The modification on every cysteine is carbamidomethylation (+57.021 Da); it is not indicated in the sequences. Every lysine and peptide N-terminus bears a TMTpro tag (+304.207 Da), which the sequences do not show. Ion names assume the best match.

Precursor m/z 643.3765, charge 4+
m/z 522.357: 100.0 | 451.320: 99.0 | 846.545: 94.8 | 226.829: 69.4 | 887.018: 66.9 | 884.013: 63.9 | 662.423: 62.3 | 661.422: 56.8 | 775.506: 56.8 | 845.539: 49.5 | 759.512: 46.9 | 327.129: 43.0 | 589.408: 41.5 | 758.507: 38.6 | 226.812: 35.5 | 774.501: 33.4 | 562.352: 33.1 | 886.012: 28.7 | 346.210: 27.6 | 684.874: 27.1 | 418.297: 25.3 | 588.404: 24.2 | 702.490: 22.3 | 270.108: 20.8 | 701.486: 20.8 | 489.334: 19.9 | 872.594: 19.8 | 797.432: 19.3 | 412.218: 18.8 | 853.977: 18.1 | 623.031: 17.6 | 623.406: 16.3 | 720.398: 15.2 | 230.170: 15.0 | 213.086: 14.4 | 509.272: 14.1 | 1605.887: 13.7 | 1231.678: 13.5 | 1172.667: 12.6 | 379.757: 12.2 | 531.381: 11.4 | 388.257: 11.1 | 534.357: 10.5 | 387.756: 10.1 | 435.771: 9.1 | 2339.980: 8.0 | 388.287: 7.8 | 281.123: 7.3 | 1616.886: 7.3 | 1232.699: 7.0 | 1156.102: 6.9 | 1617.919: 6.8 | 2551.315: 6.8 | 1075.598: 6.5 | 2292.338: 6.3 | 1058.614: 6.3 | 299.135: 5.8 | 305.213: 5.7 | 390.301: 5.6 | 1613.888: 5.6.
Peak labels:
- intact tag, 305.213
- a(1), 390.301
- b(1), 418.297
- y(1), 451.320
- y(2), 522.357
- b(2), 531.381
- b(10) 2+, 684.874
- b(11) 2+, 720.398
- b(13) 2+, 797.432
- b(5), 845.539
- y(5)-H2O, 846.545
- b(14) 2+, 853.977
- b(7), 1075.598
- b(9), 1231.678
Leading candidate: ILLSNDDGVHAPGIQTLAK
Chance of being right: 0.90
Also possible: ILLNSDDGVHAPGIQTLAK (0.10)
The order of two neighbouring residues is in doubt.
Calculated mass: 2569.4725 Da
Precursor mass error: +1.7 ppm
Matched intensity: 31%
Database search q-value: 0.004
Neutral mass: 2569.477 Da

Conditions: The peptides result from digestion with trypsin. The instrument used was Orbitrap Fusion Lumos.